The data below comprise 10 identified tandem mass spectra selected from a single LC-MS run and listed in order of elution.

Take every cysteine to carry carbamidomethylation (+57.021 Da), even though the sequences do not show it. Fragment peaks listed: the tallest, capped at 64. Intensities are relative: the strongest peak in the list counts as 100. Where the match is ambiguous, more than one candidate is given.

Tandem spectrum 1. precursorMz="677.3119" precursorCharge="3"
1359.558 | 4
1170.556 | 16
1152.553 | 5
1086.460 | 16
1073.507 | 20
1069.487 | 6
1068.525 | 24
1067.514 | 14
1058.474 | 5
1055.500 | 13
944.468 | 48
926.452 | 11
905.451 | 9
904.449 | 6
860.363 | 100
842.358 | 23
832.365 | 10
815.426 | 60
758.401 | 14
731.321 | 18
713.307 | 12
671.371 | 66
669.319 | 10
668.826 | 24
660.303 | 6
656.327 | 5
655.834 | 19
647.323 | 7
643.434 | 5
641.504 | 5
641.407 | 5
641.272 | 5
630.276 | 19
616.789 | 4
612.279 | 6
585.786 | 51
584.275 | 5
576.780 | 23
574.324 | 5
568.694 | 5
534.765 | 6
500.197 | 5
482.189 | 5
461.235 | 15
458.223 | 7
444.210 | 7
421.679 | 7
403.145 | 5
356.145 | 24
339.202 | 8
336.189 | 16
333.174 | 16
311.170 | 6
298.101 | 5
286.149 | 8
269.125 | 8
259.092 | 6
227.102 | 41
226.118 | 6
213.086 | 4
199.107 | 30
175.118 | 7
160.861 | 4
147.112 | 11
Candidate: KAEEGDTEPEEGSPLQGEK (0.99)
Monoisotopic mass: 2028.9124 Da
Intensity explained: 76%
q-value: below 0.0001
Fragment annotation: y1 = 147.112 | internal EP-CO = 199.107 | internal EP = 227.102 | internal EE = 259.092 | b3-H2O = 311.170 | y3 = 333.174 | y6^2+ = 336.189 | internal PLQ = 339.202 | internal EPE = 356.145 | internal EGDT = 403.145 | b8-H2O^2+ = 421.679 | y4-NH3 = 444.210 | b4 = 458.223 | y4 = 461.235 | internal PEEGS = 500.197 | y5 = 574.324 | y11-H2O^2+ = 576.780 | y11^2+ = 585.786 | b6 = 630.276 | y6 = 671.371 | b7-H2O = 713.307 | b7 = 731.321 | y7 = 758.401 | y8 = 815.426 | a8 = 832.365 | b8-H2O = 842.358 | b8 = 860.363 | y9-H2O = 926.452 | y9 = 944.468 | y10-H2O = 1055.500 | y10 = 1073.507 | b10 = 1086.460 | y11-H2O = 1152.553 | y11 = 1170.556 | b13 = 1359.558

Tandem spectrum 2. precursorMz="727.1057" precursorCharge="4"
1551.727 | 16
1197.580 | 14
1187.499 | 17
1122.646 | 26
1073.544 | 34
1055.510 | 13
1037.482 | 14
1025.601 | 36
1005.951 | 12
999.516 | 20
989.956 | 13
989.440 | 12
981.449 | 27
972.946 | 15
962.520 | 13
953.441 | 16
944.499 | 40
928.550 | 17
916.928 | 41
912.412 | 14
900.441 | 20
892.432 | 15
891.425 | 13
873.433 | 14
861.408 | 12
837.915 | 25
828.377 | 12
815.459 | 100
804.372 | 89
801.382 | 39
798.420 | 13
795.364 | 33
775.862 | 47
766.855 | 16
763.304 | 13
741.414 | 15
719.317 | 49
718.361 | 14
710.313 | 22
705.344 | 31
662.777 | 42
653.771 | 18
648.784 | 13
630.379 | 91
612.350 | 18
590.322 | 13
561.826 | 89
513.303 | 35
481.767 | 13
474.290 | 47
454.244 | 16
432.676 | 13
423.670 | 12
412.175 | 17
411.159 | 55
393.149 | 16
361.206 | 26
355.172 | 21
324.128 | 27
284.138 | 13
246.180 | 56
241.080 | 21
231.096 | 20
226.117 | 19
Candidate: EGHSPEGSTAAYHLLGPQEEGQGVLDVK (0.99)
Monoisotopic mass: 2904.3890 Da
Intensity explained: 56%
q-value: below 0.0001
Fragment annotation: internal PQ = 226.117 | y2 = 246.180 | b3 = 324.128 | y3 = 361.206 | b4-H2O = 393.149 | b4 = 411.159 | b9-H2O^2+ = 432.676 | y4 = 474.290 | y6 = 630.379 | b13-H2O^2+ = 653.771 | b13^2+ = 662.777 | b14-H2O^2+ = 710.313 | b14^2+ = 719.317 | y7-NH3 = 741.414 | b8-H2O = 763.304 | b15-H2O^2+ = 766.855 | b15^2+ = 775.862 | b16-H2O^2+ = 795.364 | b16^2+ = 804.372 | y8 = 815.459 | b18^2+ = 916.928 | y9 = 944.499 | b19^2+ = 981.449 | y10 = 1073.544 | b12 = 1187.499

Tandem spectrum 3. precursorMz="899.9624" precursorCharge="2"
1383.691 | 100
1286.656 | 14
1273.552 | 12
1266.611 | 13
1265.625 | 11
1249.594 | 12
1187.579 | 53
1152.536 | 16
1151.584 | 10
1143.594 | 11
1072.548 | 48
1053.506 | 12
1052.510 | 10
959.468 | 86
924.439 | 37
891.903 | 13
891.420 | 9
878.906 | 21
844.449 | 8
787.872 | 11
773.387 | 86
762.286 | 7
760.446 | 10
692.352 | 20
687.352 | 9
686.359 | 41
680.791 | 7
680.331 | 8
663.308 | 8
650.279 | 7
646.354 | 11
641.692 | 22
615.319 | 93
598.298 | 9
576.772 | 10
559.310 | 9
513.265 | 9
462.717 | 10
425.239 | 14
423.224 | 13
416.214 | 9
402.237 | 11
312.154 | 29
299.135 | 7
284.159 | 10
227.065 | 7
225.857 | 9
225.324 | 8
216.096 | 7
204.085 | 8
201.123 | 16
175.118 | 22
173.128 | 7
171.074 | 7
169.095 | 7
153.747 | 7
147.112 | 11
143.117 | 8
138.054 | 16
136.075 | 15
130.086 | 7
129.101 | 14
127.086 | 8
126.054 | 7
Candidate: VTTNPVDLWSAPGSQAR (0.99)
Monoisotopic mass: 1797.9010 Da
Intensity explained: 58%
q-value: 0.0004
Fragment annotation: internal AP = 169.095 | a2 = 173.128 | y1 = 175.118 | b2 = 201.123 | internal TN = 216.096 | b3-H2O = 284.159 | internal PVD = 312.154 | b4 = 416.214 | internal PVDL = 425.239 | b5 = 513.265 | y6-NH3 = 598.298 | y6 = 615.319 | y7 = 686.359 | y13^2+ = 692.352 | y8 = 773.387 | y9 = 959.468 | y10 = 1072.548 | y11 = 1187.579 | y12 = 1286.656 | y13 = 1383.691

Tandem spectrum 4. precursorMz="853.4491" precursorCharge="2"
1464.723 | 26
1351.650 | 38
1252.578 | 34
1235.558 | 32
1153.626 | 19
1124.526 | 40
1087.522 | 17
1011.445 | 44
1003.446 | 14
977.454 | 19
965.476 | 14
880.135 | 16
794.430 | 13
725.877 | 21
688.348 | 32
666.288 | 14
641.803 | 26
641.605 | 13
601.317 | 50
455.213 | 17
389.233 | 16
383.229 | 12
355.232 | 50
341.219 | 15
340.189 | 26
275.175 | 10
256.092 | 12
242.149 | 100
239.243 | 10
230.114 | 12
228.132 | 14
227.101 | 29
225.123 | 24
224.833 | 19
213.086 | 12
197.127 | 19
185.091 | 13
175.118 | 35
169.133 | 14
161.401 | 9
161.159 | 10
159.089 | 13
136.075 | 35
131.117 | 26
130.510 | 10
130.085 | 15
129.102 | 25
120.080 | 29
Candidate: IQLVQLCYSPDLEK (0.99)
Monoisotopic mass: 1704.8757 Da
Intensity explained: 57%
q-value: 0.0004
Fragment annotation: y1-H2O = 129.102 | y1-NH3 = 130.085 | immonium Y = 136.075 | internal SP = 185.091 | internal PD = 213.086 | b2-NH3 = 225.123 | internal VQ = 228.132 | b2 = 242.149 | internal QLV = 341.219 | b3 = 355.232 | y3 = 389.233 | internal PDLE = 455.213 | y5 = 601.317 | y6 = 688.348 | y8 = 1011.445 | y9 = 1124.526 | y10-NH3 = 1235.558 | y10 = 1252.578 | y11 = 1351.650 | y12 = 1464.723

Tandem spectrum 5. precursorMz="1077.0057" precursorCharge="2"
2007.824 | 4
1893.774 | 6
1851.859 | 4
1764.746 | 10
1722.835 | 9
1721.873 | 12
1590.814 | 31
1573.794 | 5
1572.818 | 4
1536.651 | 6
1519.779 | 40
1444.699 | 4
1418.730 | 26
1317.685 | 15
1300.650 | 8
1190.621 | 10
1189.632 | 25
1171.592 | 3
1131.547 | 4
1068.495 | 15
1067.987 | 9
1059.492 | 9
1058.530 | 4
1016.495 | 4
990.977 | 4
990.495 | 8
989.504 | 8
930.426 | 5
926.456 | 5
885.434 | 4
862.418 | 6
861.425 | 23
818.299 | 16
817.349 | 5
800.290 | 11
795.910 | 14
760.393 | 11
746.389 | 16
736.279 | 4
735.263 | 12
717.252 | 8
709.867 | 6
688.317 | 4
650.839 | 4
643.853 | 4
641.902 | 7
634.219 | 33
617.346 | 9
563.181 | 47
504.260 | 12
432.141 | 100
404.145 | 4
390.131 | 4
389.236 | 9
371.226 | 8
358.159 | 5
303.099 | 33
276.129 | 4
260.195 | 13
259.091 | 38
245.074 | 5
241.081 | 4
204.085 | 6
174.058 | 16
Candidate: [Acetyl]-MEEMATTQISKDELDELK (0.99)
Monoisotopic mass: 2151.9916 Da
Intensity explained: 83%
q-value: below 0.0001
Fragment annotation: b1 = 174.058 | internal EE-H2O = 241.081 | internal DE = 245.074 | internal EE = 259.091 | y2 = 260.195 | b2 = 303.099 | internal DEL = 358.159 | y3-H2O = 371.226 | y3 = 389.236 | internal EEM = 390.131 | a3 = 404.145 | b3 = 432.141 | y4 = 504.260 | b4 = 563.181 | y5 = 617.346 | b5 = 634.219 | y11-NH3^2+ = 650.839 | y12^2+ = 709.867 | b6-H2O = 717.252 | b6 = 735.263 | y6 = 746.389 | y13^2+ = 760.393 | y14^2+ = 795.910 | b7-H2O = 818.299 | y7 = 861.425 | y8 = 989.504 | y9-H2O = 1058.530 | p-H2O^2+ = 1067.987 | p-NH3^2+ = 1068.495 | y10 = 1189.632 | y11-NH3 = 1300.650 | y11 = 1317.685 | y12 = 1418.730 | y13 = 1519.779 | b13 = 1536.651 | y14-H2O = 1572.818 | y14-NH3 = 1573.794 | y14 = 1590.814 | y15 = 1721.873 | b15 = 1764.746

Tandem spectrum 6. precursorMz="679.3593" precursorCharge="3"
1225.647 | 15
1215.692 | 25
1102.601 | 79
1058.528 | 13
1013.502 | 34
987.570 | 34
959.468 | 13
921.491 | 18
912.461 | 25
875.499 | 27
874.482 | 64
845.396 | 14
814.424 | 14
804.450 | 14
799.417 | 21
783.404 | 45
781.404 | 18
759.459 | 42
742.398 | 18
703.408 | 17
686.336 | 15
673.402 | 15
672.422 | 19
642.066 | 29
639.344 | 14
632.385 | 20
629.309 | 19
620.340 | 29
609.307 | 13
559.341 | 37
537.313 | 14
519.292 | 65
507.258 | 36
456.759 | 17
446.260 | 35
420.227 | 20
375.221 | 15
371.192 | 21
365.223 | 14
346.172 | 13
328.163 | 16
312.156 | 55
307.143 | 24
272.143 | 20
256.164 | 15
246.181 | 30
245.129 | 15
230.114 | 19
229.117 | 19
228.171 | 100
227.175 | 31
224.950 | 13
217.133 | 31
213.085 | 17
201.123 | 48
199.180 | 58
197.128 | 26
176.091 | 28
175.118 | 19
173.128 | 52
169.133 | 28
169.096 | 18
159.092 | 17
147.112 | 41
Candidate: ILIDTGEPAITEYISCLK (0.99)
Monoisotopic mass: 2035.0547 Da
Intensity explained: 19%
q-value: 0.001
Fragment annotation: y1 = 147.112 | a2 = 199.180 | b2 = 227.175 | y4-H2O^2+ = 245.129 | y3 = 420.227 | y4 = 507.258 | y5 = 620.340 | b7 = 742.398 | y6 = 783.404 | y8 = 1013.502

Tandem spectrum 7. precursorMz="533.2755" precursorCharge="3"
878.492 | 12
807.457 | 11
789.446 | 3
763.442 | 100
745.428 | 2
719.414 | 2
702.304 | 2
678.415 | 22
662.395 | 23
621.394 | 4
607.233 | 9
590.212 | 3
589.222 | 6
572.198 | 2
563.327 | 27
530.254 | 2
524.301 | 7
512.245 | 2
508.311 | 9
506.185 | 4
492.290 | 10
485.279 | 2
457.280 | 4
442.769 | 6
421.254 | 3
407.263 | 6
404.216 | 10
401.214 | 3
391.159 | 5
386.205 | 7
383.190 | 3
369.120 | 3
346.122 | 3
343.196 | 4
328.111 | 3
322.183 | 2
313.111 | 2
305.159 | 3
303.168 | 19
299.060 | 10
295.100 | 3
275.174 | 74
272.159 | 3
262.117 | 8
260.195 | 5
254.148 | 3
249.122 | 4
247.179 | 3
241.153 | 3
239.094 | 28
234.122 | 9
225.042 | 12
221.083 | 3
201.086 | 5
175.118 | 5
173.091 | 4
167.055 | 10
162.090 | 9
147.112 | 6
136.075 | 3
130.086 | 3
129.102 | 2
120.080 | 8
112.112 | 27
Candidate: NFEDTIAEGLTFIK (0.99)
Monoisotopic mass: 1596.8035 Da
Intensity explained: 25%
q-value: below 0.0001
Fragment annotation: immonium F = 120.080 | y1-H2O = 129.102 | y1-NH3 = 130.086 | y1 = 147.112 | a2 = 234.122 | internal GLT-H2O = 254.148 | y2 = 260.195 | b2 = 262.117 | internal GLT = 272.159 | internal EDT-H2O = 328.111 | internal EDT = 346.122 | b3 = 391.159 | y3 = 407.263 | b4 = 506.185 | y4 = 508.311 | b5-H2O = 589.222 | b5-NH3 = 590.212 | b5 = 607.233 | y5 = 621.394 | y6 = 678.415 | b6-H2O = 702.304 | y7-H2O = 789.446 | y7 = 807.457 | y8 = 878.492

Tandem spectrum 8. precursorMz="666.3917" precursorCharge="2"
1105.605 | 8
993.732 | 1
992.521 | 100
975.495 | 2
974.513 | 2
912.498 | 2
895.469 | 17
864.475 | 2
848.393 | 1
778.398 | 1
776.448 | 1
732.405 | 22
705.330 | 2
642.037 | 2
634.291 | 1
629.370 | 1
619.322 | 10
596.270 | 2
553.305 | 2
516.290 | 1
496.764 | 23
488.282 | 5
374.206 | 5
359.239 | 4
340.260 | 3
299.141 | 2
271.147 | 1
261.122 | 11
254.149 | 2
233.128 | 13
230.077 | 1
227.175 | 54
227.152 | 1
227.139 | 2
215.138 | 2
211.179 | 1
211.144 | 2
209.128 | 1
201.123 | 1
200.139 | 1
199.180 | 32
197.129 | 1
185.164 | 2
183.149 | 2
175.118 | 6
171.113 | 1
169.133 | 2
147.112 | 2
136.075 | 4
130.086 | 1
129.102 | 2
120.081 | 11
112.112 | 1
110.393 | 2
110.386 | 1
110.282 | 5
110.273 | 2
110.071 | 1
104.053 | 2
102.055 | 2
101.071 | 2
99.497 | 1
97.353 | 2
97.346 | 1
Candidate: LLIPYLMEAIR (0.99)
Monoisotopic mass: 1330.7683 Da
Intensity explained: 82%
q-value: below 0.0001
Fragment annotation: immonium E = 102.055 | immonium M = 104.053 | immonium Y = 136.075 | y1 = 175.118 | internal IP-CO = 183.149 | a2 = 199.180 | internal IP = 211.144 | b2 = 227.175 | internal PY-CO = 233.128 | internal PY = 261.122 | b3 = 340.260 | y3 = 359.239 | internal IPY = 374.206 | y4 = 488.282 | y8^2+ = 496.764 | y9^2+ = 553.305 | y5 = 619.322 | internal PYLME = 634.291 | internal PYLMEA = 705.330 | y6 = 732.405 | y7 = 895.469 | y8-H2O = 974.513 | y8-NH3 = 975.495 | y8 = 992.521 | y9 = 1105.605

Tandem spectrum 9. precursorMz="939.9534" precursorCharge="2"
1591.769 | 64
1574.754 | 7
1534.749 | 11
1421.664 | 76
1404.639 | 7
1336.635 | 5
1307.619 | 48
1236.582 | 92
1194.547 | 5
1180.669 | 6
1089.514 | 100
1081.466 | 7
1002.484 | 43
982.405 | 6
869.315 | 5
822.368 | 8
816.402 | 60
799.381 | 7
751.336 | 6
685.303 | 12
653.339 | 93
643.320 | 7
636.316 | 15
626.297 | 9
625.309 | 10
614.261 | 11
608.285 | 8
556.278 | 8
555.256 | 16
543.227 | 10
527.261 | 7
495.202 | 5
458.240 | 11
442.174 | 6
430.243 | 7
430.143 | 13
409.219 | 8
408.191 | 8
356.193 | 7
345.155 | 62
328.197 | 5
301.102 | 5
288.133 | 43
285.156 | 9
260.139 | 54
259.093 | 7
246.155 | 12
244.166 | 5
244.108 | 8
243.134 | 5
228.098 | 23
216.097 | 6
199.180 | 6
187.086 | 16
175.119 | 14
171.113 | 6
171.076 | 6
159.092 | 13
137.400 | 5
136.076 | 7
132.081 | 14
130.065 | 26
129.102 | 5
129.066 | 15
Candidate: TWGLNAFSWYPFYAR (0.99)
Monoisotopic mass: 1877.8889 Da
Intensity explained: 77%
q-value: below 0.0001
Fragment annotation: immonium Y = 136.076 | immonium W = 159.092 | internal GL = 171.113 | y1 = 175.119 | internal WG = 244.108 | y2 = 246.155 | a2 = 260.139 | internal GLN = 285.156 | b2 = 288.133 | b3 = 345.155 | internal GLNA = 356.193 | internal YPF = 408.191 | y3 = 409.219 | a4 = 430.243 | b4 = 458.240 | b5-NH3 = 555.256 | b6-H2O = 625.309 | b6-NH3 = 626.297 | y5-NH3 = 636.316 | b6 = 643.320 | y5 = 653.339 | y6-NH3 = 799.381 | y6 = 816.402 | y7 = 1002.484 | y8 = 1089.514 | y9 = 1236.582 | y10 = 1307.619 | y11-NH3 = 1404.639 | y11 = 1421.664 | y12 = 1534.749 | y13-NH3 = 1574.754 | y13 = 1591.769

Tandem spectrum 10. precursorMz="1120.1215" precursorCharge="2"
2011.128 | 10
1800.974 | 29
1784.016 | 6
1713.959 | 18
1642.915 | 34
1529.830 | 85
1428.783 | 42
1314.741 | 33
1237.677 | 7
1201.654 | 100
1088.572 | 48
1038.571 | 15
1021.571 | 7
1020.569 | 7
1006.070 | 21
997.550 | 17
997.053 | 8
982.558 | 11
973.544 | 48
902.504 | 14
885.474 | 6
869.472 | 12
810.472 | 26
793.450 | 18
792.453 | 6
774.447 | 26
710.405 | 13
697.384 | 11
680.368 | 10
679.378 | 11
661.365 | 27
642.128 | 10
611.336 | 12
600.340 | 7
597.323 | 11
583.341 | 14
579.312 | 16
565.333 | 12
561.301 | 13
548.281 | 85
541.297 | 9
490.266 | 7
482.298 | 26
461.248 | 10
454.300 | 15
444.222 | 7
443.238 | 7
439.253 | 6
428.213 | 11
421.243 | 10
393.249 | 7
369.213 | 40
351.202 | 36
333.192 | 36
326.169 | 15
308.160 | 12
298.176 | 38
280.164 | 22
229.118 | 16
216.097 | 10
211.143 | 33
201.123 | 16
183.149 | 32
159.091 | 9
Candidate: EVPLSALTNILDAQLISQWK (0.99)
Monoisotopic mass: 2238.2260 Da
Intensity explained: 81%
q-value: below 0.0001
Fragment annotation: immonium W = 159.091 | internal PL-CO = 183.149 | a2 = 201.123 | internal PL = 211.143 | internal TN = 216.097 | b2 = 229.118 | a3 = 298.176 | b3-H2O = 308.160 | b3 = 326.169 | y2 = 333.192 | internal PLSA = 369.213 | b4-H2O = 421.243 | internal LDAQ = 428.213 | b4 = 439.253 | y3-H2O = 443.238 | y3-NH3 = 444.222 | y3 = 461.248 | internal PLSAL = 482.298 | y4 = 548.281 | b6-H2O = 579.312 | internal PLSALT = 583.341 | b6 = 597.323 | y5 = 661.365 | b7 = 710.405 | y6 = 774.447 | b8-H2O = 793.450 | y7-NH3 = 885.474 | y7 = 902.504 | y8 = 973.544 | y18-H2O^2+ = 997.053 | y18-NH3^2+ = 997.550 | y18^2+ = 1006.070 | b10-H2O = 1020.569 | b10-H2O isotope = 1021.571 | b10 = 1038.571 | y9 = 1088.572 | y10 = 1201.654 | y11 = 1314.741 | y12 = 1428.783 | y13 = 1529.830 | y14 = 1642.915 | y15 = 1713.959 | y16 = 1800.974 | y18 = 2011.128

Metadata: Sample organism: Canis lupus lupus. Sample details: material: periodontal ligament stem cells. Proteolysis: trypsin. The peptides were measured on Q Exactive.